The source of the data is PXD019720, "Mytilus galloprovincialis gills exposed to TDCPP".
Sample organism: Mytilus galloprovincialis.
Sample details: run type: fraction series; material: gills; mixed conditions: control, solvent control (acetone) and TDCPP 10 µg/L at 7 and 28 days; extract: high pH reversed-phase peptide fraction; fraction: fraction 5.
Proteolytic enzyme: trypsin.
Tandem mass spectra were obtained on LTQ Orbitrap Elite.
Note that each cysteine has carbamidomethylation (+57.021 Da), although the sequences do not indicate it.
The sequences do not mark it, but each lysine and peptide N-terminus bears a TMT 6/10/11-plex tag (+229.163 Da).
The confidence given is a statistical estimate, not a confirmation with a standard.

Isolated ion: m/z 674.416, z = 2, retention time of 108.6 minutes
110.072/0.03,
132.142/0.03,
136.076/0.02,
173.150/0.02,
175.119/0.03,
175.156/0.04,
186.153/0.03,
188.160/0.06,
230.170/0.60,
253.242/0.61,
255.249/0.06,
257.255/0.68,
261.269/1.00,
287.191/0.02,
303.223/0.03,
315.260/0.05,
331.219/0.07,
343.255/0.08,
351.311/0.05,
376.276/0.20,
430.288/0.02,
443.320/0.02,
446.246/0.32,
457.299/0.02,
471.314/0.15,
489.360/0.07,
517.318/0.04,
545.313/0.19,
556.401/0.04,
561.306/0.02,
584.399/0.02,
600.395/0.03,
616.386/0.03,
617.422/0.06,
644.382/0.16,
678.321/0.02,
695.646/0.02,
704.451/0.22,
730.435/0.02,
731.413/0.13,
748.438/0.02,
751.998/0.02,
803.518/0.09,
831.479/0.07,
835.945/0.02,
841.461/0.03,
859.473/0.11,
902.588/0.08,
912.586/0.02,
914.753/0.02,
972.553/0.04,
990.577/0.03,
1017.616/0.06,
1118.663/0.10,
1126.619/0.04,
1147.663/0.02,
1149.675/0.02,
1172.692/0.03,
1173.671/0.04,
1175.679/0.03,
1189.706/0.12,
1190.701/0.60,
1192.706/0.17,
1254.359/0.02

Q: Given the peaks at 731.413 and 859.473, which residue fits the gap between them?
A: Observed 128.060, residue mass 128.059, matched to glutamine (Q).

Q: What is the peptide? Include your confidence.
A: TDVVSQLK
How sure: 99%

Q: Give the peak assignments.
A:
* 230.170 = intact tag
* 446.246 = b2
* 704.451 = y4
* 376.276 = y1
* 545.313 = b3
* 644.382 = b4
* 731.413 = b5
* 859.473 = b6
* 803.518 = y5
* 902.588 = y6
* 489.360 = y2
* 331.219 = b1
* 831.479 = a6
* 1017.616 = y7
* 617.422 = y3
* 517.318 = a3
* 972.553 = b7
* 303.223 = a1
* 616.386 = a4
* 841.461 = b6-H2O
* 600.395 = y3-NH3